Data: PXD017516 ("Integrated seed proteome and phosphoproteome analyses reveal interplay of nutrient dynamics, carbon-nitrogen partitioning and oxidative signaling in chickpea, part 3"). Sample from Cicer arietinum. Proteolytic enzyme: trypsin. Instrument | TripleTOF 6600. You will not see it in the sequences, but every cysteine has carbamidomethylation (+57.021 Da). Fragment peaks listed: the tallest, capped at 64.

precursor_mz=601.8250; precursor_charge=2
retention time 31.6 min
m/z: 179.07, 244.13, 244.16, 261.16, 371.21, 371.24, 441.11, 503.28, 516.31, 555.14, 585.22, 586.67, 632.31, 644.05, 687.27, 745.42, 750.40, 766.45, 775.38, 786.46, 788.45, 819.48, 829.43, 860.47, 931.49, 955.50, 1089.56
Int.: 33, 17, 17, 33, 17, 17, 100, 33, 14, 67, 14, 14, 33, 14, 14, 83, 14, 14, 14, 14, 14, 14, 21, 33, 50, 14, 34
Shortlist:
1) LGTWIEELNK, 0.99
Intensity explained: 36% | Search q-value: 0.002 | Protein's organism: Cicer arietinum
Peak labels: 244.13 y2-NH3; 261.16 y2; 503.28 y4; 745.42 y6; 829.43 b7; 931.49 y7; 1089.56 y9